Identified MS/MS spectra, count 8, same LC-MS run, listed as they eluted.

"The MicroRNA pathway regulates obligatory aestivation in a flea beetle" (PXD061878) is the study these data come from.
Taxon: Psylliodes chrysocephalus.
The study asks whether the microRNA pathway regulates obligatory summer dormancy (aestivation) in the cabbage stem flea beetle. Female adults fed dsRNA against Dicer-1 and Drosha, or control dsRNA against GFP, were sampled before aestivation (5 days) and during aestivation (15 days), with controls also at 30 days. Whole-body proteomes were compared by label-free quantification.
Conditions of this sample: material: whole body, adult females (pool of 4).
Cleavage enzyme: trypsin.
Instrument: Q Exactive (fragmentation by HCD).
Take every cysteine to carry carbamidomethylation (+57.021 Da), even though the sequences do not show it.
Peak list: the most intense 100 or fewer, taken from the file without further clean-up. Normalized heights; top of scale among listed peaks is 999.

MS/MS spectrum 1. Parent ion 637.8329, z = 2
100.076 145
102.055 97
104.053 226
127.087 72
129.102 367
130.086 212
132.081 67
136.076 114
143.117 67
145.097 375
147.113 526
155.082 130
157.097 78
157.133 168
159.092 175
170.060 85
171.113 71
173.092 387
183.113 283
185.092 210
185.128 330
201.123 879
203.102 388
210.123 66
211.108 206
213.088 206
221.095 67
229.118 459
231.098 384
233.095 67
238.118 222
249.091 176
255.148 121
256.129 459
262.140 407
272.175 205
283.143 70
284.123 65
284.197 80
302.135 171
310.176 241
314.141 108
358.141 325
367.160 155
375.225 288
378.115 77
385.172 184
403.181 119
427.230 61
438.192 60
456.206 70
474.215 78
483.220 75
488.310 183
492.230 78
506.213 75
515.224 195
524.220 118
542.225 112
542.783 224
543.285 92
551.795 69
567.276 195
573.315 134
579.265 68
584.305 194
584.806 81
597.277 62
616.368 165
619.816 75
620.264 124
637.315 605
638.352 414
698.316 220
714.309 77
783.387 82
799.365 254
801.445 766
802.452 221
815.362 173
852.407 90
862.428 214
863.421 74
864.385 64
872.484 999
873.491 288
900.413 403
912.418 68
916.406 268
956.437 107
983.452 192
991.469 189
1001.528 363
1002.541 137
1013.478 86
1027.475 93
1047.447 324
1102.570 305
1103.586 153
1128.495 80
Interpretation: ATTEAGQQLLDK
Certainty: very strong, 99%
Molecular formula: C53H91N15O21 | Protein: Spectrin alpha chain (PSYICH_LOCUS6512, A0A9P0G8J2) | Residues: 423-434 | Protein's organism: Psylliodes chrysocephalus
Ions assigned:
m/z 102.06: immonium E
m/z 129.10: y1-H2O
m/z 130.09: y1-NH3
m/z 145.10: a2
m/z 147.11: y1
m/z 155.08: b2-H2O
m/z 173.09: b2
m/z 256.13: b3-H2O
m/z 262.14: y2
m/z 284.12: internal TEA-H2O
m/z 302.14: internal TEA
m/z 375.23: y3
m/z 385.17: b4-H2O
m/z 403.18: b4
m/z 427.23: internal GQQL
m/z 456.21: b5-H2O
m/z 474.22: b5
m/z 488.31: y4
m/z 542.78: y10-H2O++
m/z 543.29: y10-H2O++ isotope
m/z 551.80: y10++
m/z 616.37: y5
m/z 801.45: y7
m/z 802.45: y7 isotope
m/z 872.48: y8
m/z 873.49: y8 isotope
m/z 1001.53: y9
m/z 1102.57: y10
Likely also present: EVM[+15.9949]TTMEQYK (2+), giving b2 229.12, y2 310.18, y4 567.28, y5 698.32, y6 799.37, y7 900.41, y8 1047.45

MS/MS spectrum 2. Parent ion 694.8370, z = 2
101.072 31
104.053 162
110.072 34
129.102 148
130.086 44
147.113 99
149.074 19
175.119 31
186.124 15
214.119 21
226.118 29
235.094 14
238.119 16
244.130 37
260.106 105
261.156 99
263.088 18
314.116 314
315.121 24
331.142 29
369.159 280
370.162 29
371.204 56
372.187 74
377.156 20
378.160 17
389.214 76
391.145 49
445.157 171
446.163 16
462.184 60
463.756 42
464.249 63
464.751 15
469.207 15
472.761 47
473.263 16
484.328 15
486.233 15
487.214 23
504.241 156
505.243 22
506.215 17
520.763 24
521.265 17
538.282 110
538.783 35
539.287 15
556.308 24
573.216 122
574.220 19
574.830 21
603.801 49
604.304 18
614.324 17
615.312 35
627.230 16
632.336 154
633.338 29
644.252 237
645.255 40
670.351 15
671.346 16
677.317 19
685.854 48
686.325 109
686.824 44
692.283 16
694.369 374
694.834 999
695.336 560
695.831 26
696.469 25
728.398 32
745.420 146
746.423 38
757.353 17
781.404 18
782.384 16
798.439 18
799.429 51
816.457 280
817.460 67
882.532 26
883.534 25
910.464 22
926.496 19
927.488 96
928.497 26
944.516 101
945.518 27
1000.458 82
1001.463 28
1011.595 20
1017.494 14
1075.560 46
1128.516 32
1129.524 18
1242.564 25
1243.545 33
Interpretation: [-17.0265]-QAMMQALKDQNK
Certainty: very strong, 99%
Molecular formula: C57H97N17O19S2 | Protein: Troponin T (PSYICH_LOCUS3557, A0A9P0CMD6) | Residues: 131-142 | Protein's organism: Psylliodes chrysocephalus
Ions assigned:
m/z 101.07: immonium Q
m/z 104.05: immonium M
m/z 129.10: y1-H2O
m/z 130.09: y1-NH3
m/z 147.11: y1
m/z 235.09: internal MM-CO
m/z 244.13: y2-NH3
m/z 260.11: internal MQ
m/z 261.16: y2
m/z 263.09: internal MM
m/z 314.12: b3
m/z 315.12: b3 isotope
m/z 331.14: internal MQA
m/z 371.20: y3-H2O
m/z 372.19: y3-NH3
m/z 389.21: y3
m/z 391.15: internal MMQ
m/z 445.16: b4
m/z 446.16: b4 isotope
m/z 462.18: internal AMMQ
m/z 463.76: y8-H2O++
m/z 464.25: y8-NH3++
m/z 464.75: y8-NH3++ isotope
m/z 472.76: y8++
m/z 473.26: y8++ isotope
m/z 486.23: y4-H2O
m/z 487.21: y4-NH3
m/z 504.24: y4
m/z 505.24: y4 isotope
m/z 538.28: y9++
m/z 538.78: y9++ isotope
m/z 539.29: y9++ 2nd isotope
m/z 573.22: b5
m/z 574.22: b5 isotope
m/z 603.80: y10++
m/z 604.30: y10++ isotope
m/z 614.32: y5-H2O
m/z 615.31: y5-NH3
m/z 627.23: b6-NH3
m/z 632.34: y5
m/z 633.34: y5 isotope
m/z 644.25: b6
m/z 645.26: b6 isotope
m/z 686.33: precursor-NH3++
m/z 686.82: precursor-NH3++ isotope
m/z 694.83: precursor++
m/z 695.34: precursor++ isotope
m/z 728.40: y6-NH3
m/z 745.42: y6
m/z 746.42: y6 isotope
m/z 798.44: y7-H2O
m/z 799.43: y7-NH3
m/z 816.46: y7
m/z 817.46: y7 isotope
m/z 926.50: y8-H2O
m/z 927.49: y8-NH3
m/z 928.50: y8-NH3 isotope
m/z 944.52: y8
m/z 945.52: y8 isotope
m/z 1000.46: b9
m/z 1001.46: b9 isotope
m/z 1075.56: y9
m/z 1128.52: b10
m/z 1129.52: b10 isotope
m/z 1242.56: b11

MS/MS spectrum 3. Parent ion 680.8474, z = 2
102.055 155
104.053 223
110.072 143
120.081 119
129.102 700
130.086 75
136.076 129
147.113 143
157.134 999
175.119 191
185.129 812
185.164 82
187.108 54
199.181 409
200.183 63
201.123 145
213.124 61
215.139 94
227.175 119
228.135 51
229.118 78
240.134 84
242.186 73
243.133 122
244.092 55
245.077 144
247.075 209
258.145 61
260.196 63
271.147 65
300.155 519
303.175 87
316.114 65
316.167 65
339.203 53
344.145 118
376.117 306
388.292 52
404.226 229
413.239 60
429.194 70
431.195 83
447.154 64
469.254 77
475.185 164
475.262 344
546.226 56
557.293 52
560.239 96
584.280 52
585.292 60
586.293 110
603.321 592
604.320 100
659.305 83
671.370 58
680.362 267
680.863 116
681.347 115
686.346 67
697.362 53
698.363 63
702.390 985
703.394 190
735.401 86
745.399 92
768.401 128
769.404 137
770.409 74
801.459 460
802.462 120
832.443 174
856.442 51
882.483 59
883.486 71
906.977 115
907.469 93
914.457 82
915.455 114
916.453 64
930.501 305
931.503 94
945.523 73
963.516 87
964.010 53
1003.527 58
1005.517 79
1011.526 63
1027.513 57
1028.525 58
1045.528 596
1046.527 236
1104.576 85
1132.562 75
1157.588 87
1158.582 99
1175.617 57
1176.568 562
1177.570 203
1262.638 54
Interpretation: AIMDEVVQATQR
Certainty: very strong, 99%
Molecular formula: C56H97N17O20S | Protein: Phosphoglycerate kinase (PSYICH_LOCUS6511, A0A9P0CTV7) | Residues: 352-363 | Protein's organism: Psylliodes chrysocephalus
Ions assigned:
m/z 102.06: immonium E
m/z 104.05: immonium M
m/z 157.13: a2
m/z 175.12: y1
m/z 185.13: b2
m/z 201.12: internal EV-CO
m/z 228.14: internal VQ
m/z 229.12: internal EV
m/z 245.08: internal DE
m/z 247.08: internal MD
m/z 303.18: y2
m/z 316.17: b3
m/z 344.15: internal DEV
m/z 376.12: internal MDE
m/z 404.23: y3
m/z 431.20: b4
m/z 475.19: internal MDEV
m/z 475.26: y4
m/z 560.24: b5
m/z 586.29: y5-NH3
m/z 603.32: y5
m/z 604.32: y5 isotope
m/z 659.31: b6
m/z 702.39: y6
m/z 703.39: y6 isotope
m/z 801.46: y7
m/z 802.46: y7 isotope
m/z 930.50: y8
m/z 931.50: y8 isotope
m/z 1027.51: y9-H2O
m/z 1028.53: y9-H2O isotope
m/z 1045.53: y9
m/z 1046.53: y9 isotope
m/z 1176.57: y10
m/z 1177.57: y10 isotope

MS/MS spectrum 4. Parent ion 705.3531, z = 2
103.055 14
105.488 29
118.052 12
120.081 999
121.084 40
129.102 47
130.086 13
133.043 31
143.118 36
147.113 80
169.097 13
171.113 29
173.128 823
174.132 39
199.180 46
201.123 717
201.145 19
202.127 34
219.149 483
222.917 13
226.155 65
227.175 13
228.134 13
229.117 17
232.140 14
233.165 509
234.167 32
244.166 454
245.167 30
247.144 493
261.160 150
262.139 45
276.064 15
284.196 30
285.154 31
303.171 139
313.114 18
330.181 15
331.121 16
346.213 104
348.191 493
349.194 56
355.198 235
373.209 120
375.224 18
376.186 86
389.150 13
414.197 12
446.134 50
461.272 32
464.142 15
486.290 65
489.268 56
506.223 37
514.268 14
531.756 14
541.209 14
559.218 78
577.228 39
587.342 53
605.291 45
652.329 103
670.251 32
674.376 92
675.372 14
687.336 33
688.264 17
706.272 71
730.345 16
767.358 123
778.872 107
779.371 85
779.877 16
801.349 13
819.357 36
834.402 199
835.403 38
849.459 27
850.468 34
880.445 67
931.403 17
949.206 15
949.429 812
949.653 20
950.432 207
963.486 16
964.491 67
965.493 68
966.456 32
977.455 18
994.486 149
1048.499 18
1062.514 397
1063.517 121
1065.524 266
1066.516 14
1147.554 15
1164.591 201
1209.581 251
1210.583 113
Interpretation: SLFIDCSTIEPK
Certainty: very strong, 99%
Molecular formula: C62H100N14O21S | Protein: 3-hydroxyisobutyrate dehydrogenase (PSYICH_LOCUS6988, A0A9P0GDR8) | Residues: 104-115 | Protein's organism: Psylliodes chrysocephalus
Ions assigned:
m/z 120.08: immonium F
m/z 121.08: immonium F isotope
m/z 129.10: y1-H2O
m/z 130.09: y1-NH3
m/z 133.04: immonium C(cam)
m/z 147.11: y1
m/z 173.13: a2
m/z 174.13: a2 isotope
m/z 201.12: b2
m/z 202.13: b2 isotope
m/z 226.16: y2-H2O
m/z 229.12: internal ID
m/z 233.17: internal LF-CO
m/z 234.17: internal LF-CO isotope
m/z 244.17: y2
m/z 245.17: y2 isotope
m/z 261.16: internal LF
m/z 276.06: internal DC
m/z 330.18: b3-H2O
m/z 348.19: b3
m/z 349.19: b3 isotope
m/z 355.20: y3-H2O
m/z 373.21: y3
m/z 376.19: internal FID
m/z 389.15: internal IDC
m/z 461.27: b4
m/z 464.14: internal DCST
m/z 486.29: y4
m/z 531.76: y9++
m/z 587.34: y5
m/z 605.29: y10++
m/z 674.38: y6
m/z 834.40: y7
m/z 835.40: y7 isotope
m/z 949.43: y8
m/z 950.43: y8 isotope
m/z 1062.51: y9
m/z 1063.52: y9 isotope
m/z 1209.58: y10
m/z 1210.58: y10 isotope
Likely also present: VFVANLDYNIDK (2+), giving b2 247.14, y2 262.14, b3 346.21, y3 375.22, y4 489.27, y5 652.33, y6 767.36, y7 880.45, y8 994.49, y9 1065.52, y10 1164.59

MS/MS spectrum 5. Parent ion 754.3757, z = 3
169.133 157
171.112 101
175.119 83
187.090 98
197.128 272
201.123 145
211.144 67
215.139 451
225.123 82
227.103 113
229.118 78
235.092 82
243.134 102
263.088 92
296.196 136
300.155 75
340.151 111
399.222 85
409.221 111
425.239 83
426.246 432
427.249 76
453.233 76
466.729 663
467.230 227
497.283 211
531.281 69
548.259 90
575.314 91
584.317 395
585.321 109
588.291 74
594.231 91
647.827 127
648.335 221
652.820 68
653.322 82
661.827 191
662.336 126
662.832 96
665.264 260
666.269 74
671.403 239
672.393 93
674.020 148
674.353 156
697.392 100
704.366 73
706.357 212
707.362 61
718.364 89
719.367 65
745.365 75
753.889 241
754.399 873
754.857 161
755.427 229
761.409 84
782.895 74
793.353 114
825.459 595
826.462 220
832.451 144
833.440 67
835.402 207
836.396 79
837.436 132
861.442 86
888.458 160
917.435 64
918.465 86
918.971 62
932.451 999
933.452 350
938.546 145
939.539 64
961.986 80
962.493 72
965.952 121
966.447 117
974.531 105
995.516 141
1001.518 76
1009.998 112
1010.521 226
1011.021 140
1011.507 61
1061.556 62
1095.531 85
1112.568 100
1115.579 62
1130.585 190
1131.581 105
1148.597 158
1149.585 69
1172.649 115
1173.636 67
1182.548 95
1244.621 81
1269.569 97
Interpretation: EIDIAVHTLSSYPEMNNSIK
Certainty: strong, 90%
Molecular formula: C98H157N25O34S | Protein: Vacuolar protein sorting-associated protein 26 (PSYICH_LOCUS3159, A0A9P0CKE2) | Residues: 144-163 | Protein's organism: Psylliodes chrysocephalus
Ions assigned:
m/z 215.14: a2
m/z 225.12: b2-H2O
m/z 243.13: b2
m/z 300.16: internal DIA
m/z 340.15: b3-H2O
m/z 409.22: internal AVHT
m/z 453.23: b4-H2O
m/z 466.73: y8++
m/z 467.23: y8++ isotope
m/z 531.28: b10-H2O++
m/z 548.26: y9++
m/z 575.31: y5
m/z 706.36: y6
m/z 707.36: y6 isotope
m/z 835.40: y7
m/z 861.44: b8-H2O
m/z 932.45: y8
m/z 933.45: y8 isotope
m/z 974.53: b9-H2O
m/z 1010.00: y18++
m/z 1061.56: b10-H2O
m/z 1095.53: y9
m/z 1148.60: b11-H2O
m/z 1182.55: y10
m/z 1269.57: y11
Likely also present: VALDLYAISQGTQK (2+), giving b2 171.11, b4 399.22, y6 648.34, y8 832.45, y9 995.52

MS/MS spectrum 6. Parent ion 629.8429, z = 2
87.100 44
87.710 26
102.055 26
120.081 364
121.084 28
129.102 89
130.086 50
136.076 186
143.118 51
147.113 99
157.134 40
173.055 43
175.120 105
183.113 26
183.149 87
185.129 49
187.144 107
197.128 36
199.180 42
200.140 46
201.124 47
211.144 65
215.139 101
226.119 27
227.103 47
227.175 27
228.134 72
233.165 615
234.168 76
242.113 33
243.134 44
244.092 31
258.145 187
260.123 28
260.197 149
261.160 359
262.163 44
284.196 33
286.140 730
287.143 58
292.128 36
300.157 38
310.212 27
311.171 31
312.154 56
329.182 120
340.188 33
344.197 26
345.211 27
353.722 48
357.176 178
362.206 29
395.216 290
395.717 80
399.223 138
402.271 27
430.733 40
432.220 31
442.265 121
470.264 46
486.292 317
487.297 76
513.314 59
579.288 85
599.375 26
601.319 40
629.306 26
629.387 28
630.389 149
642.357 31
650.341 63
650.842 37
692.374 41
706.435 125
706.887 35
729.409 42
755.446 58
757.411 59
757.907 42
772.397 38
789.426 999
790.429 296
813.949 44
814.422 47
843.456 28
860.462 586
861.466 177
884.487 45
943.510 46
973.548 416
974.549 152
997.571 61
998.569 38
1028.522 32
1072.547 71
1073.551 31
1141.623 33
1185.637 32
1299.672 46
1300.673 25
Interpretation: DGIIAPIFQER
Certainty: very strong, 99%
Molecular formula: C57H91N15O17 | Protein: Putative alpha-L-fucosidase (PSYICH_LOCUS1157, A0A9P0CKU7) | Residues: 327-337 | Protein's organism: Psylliodes chrysocephalus
Ions assigned:
m/z 102.06: immonium E
m/z 120.08: immonium F
m/z 121.08: immonium F isotope
m/z 157.13: internal IA-CO
m/z 173.06: b2
m/z 175.12: y1
m/z 183.15: internal PI-CO
m/z 185.13: internal IA
m/z 199.18: internal II-CO
m/z 211.14: internal PI
m/z 227.18: internal II
m/z 233.17: internal IF-CO
m/z 234.17: internal IF-CO isotope
m/z 258.15: a3
m/z 261.16: internal IF
m/z 262.16: internal IF isotope
m/z 284.20: internal GII
m/z 286.14: b3
m/z 287.14: b3 isotope
m/z 395.22: y6++
m/z 395.72: y6++ isotope
m/z 399.22: b4
m/z 430.73: y7++
m/z 432.22: y3
m/z 442.27: a5
m/z 470.26: b5
m/z 579.29: y4
m/z 692.37: y5
m/z 772.40: y6-NH3
m/z 789.43: y6
m/z 790.43: y6 isotope
m/z 860.46: y7
m/z 861.47: y7 isotope
m/z 973.55: y8
m/z 974.55: y8 isotope

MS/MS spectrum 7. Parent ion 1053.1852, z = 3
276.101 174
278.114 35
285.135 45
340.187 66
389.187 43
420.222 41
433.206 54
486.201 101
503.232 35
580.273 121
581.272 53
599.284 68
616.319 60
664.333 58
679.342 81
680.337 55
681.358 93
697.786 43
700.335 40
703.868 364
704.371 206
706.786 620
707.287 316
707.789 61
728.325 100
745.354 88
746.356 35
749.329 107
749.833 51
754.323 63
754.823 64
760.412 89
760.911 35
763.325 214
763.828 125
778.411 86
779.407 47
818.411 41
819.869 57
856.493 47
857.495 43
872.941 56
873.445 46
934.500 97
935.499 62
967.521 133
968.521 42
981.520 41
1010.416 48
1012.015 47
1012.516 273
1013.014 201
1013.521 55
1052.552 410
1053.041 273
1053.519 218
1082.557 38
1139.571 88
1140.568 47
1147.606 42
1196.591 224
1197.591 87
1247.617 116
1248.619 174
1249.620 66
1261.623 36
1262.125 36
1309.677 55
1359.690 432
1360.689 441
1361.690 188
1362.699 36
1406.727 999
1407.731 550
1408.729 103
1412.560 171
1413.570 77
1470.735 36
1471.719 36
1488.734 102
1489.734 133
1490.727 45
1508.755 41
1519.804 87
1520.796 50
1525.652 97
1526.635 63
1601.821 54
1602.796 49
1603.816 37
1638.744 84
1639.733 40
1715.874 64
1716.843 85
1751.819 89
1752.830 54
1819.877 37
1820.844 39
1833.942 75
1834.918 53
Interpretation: YNCTEDKVDTADIIIPIGGDGTYLLASSR
Certainty: very strong, 99%
Molecular formula: C136H217N35O49S | Protein: NAD(+) kinase (PSYICH_LOCUS14739, A0A9P0DDV8) | Residues: 107-135 | Protein's organism: Psylliodes chrysocephalus
Ions assigned:
m/z 278.11: b2
m/z 420.22: y4
m/z 697.79: b12-H2O++
m/z 703.87: y14++
m/z 704.37: y14++ isotope
m/z 706.79: b12++
m/z 707.29: b12++ isotope
m/z 707.79: b12++ 2nd isotope
m/z 754.32: b13-H2O++
m/z 754.82: b13-NH3++
m/z 760.41: y15++
m/z 760.91: y15++ isotope
m/z 763.33: b13++
m/z 763.83: b13++ isotope
m/z 819.87: b14++
m/z 967.52: y9
m/z 968.52: y9 isotope
m/z 1010.42: b8
m/z 1082.56: y10
m/z 1139.57: y11
m/z 1140.57: y11 isotope
m/z 1196.59: y12
m/z 1197.59: y12 isotope
m/z 1309.68: y13
m/z 1360.69: y26++
m/z 1406.73: y14
m/z 1407.73: y14 isotope
m/z 1408.73: y14 2nd isotope
m/z 1412.56: b12
m/z 1413.57: b12 isotope
m/z 1488.73: y28-H2O++
m/z 1519.80: y15
m/z 1520.80: y15 isotope
m/z 1525.65: b13
m/z 1638.74: b14
m/z 1751.82: b15
m/z 1752.83: b15 isotope

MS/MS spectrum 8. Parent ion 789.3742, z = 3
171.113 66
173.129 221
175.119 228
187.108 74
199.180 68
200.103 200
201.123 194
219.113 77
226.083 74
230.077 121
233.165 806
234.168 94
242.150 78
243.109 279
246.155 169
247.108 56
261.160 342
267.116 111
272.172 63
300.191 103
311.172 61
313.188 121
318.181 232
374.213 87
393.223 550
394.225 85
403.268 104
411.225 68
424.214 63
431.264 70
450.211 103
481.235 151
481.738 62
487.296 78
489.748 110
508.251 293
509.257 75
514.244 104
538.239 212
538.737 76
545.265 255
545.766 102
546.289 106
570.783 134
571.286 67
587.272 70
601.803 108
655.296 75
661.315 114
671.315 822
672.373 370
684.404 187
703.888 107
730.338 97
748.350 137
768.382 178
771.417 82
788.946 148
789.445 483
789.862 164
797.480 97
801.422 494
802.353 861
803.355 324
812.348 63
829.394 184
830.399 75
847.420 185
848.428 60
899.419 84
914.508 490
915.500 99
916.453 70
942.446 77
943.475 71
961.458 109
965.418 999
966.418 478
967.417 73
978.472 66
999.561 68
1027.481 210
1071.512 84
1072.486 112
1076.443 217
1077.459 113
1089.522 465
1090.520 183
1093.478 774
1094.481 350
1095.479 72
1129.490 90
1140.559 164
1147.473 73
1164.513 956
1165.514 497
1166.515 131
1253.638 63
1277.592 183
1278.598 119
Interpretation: FIGLDDSVNQLAQYMYDFAR
Certainty: very strong, 99%
Molecular formula: C107H156N26O33S | Protein: Glycogen [starch] synthase (PSYICH_LOCUS8756, A0A9P0GFC7) | Residues: 569-588 | Protein's organism: Psylliodes chrysocephalus
Ions assigned:
m/z 171.11: internal IG
m/z 175.12: y1
m/z 187.11: internal SV
m/z 200.10: internal AQ
m/z 219.11: internal FA
m/z 233.17: a2
m/z 234.17: a2 isotope
m/z 242.15: internal QL
m/z 243.11: internal NQ
m/z 246.16: y2
m/z 261.16: b2
m/z 313.19: internal QLA
m/z 318.18: b3
m/z 393.22: y3
m/z 394.23: y3 isotope
m/z 403.27: a4
m/z 431.26: b4
m/z 508.25: y4
m/z 509.26: y4 isotope
m/z 538.24: y8-H2O++
m/z 538.74: y8-H2O++ isotope
m/z 546.29: b5
m/z 661.32: b6
m/z 671.32: y5
m/z 730.34: b7-H2O
m/z 748.35: b7
m/z 802.35: y6
m/z 803.36: y6 isotope
m/z 847.42: b8
m/z 848.43: b8 isotope
m/z 961.46: b9
m/z 965.42: y7
m/z 966.42: y7 isotope
m/z 967.42: y7 2nd isotope
m/z 1071.51: b10-H2O
m/z 1072.49: b10-NH3
m/z 1076.44: y8-NH3
m/z 1089.52: b10
m/z 1090.52: b10 isotope
m/z 1093.48: y8
m/z 1094.48: y8 isotope
m/z 1095.48: y8 2nd isotope
m/z 1147.47: y9-NH3
m/z 1164.51: y9
m/z 1165.51: y9 isotope
m/z 1166.52: y9 2nd isotope
m/z 1277.59: y10
m/z 1278.60: y10 isotope